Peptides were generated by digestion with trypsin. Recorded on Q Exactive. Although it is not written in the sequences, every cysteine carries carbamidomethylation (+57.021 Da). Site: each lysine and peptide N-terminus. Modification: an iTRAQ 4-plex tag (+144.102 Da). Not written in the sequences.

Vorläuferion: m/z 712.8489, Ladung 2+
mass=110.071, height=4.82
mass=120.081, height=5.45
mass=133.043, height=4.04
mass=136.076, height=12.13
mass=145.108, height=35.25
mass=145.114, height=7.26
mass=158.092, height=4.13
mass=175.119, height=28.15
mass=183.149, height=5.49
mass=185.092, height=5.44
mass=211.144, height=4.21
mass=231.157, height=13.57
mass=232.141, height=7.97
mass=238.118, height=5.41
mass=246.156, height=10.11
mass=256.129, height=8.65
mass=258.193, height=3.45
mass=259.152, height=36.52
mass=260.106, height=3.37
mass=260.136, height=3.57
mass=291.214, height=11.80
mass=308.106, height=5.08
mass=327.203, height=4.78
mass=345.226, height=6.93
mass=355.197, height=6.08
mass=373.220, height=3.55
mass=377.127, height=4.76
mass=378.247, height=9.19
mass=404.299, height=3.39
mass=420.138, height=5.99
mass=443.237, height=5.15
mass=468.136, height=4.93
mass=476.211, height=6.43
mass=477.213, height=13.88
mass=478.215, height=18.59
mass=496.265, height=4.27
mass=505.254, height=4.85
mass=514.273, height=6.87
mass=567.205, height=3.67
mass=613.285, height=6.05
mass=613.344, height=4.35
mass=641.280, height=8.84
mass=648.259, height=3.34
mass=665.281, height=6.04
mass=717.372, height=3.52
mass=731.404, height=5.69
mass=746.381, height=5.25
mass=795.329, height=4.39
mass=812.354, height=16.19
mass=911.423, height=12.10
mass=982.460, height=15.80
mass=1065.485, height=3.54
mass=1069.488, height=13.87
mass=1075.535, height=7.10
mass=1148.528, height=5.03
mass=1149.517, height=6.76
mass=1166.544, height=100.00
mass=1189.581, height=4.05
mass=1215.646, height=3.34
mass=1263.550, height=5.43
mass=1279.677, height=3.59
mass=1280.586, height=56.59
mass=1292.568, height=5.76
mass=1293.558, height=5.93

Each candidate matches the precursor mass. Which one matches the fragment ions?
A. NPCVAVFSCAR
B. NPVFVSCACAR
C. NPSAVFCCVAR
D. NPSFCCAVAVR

Pick C, NPSAVFCCVAR. Counting the matched b and y ions gives 5 for A, 5 for B, 14 for C and 7 for D.

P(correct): 0.99
Ion assignments: 175.119: y(1); 246.156: y(2); 345.226: y(3); 505.254: y(4); 665.281: y(5); 812.354: y(6); 911.423: y(7); 982.460: y(8); 1069.488: y(9); 1166.544: y(10); 259.152: b(1); 443.237: b(3); 514.273: b(4); 613.344: b(5); 158.092: y(1)-NH3; 648.259: y(5)-NH3; 795.329: y(6)-NH3; 1148.528: y(10)-H2O; 1149.517: y(10)-NH3; 496.265: b(4)-H2O; 231.157: a(1); 185.092: int PS; 238.118: int PSA-H2O; 256.129: int PSA; 260.106: int CV; 308.106: int FC; 355.197: int PSAV; 420.138: int CCV; 468.136: int FCC; 478.215: int AVFC; 567.205: int VFCC; 120.081: Imm-F; 133.043: Imm-C(cam); 145.108: cleaved tag